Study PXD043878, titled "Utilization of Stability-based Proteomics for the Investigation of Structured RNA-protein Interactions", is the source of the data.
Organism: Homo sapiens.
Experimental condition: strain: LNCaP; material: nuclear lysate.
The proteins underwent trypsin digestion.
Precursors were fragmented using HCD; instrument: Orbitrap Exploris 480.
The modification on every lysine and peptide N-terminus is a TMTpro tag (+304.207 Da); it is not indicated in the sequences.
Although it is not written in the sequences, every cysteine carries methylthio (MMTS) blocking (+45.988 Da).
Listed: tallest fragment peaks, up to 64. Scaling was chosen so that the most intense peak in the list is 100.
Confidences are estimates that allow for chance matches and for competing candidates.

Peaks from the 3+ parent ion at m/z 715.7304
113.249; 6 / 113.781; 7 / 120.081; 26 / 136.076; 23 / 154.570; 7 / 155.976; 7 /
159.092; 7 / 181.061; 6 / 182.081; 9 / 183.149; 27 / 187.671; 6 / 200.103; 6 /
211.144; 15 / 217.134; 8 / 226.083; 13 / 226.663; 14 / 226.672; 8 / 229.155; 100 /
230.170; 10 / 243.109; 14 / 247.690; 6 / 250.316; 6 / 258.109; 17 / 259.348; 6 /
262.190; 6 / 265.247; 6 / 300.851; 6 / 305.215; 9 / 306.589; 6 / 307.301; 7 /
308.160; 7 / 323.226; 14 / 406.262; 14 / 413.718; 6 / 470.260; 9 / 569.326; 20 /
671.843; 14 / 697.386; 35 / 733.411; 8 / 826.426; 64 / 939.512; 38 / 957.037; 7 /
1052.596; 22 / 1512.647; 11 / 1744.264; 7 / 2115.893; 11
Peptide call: TYQELLVNQNPIAQPL, probability 90%
PTMs: only the fixed ones | Calculated monoisotopic mass: 2144.1802 Da | Explained intensity: 55% | Cleavages seen: 7 of 15 | From protein: H/ACA ribonucleoprotein complex subunit 2 (NHP2, Q9NX24) | Location: 23-38 | Taxon: Homo sapiens | Order taken from the database: V7-Q14, P15-L16
Annotated peaks:
* 136.076 = imm(Y)
* 200.103 = int(AQ)
* 211.144 = y(2)-18
* 229.155 = y(2)
* 243.109 = int(NQ)
* 258.109 = int(QE)
* 305.215 = tag ion
* 406.262 = b(1)
* 569.326 = b(2)
* 697.386 = b(3)
* 826.426 = b(4)
* 939.512 = b(5)
* 1052.596 = b(6)